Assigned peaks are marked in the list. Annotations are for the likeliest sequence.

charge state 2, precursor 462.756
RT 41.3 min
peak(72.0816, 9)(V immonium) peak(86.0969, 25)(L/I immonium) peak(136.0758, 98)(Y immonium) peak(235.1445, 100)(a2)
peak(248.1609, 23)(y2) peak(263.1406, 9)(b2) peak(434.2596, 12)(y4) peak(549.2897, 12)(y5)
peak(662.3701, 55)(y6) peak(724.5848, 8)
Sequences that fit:
* YVIDSVTK - secure
Modifications: none
Share of listed intensity explained: 98%
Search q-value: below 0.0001
Measured neutral mass: 923.497 Da
Stretches of unproven order: Y1-V2, S5-V6, T7-K8

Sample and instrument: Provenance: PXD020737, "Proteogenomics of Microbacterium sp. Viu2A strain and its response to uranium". The sample originates from Microbacterium sp. Sample conditions: strain: Viu2A. The digest was prepared with trypsin. The mass spectrometer used for acquisition was Q Exactive HF.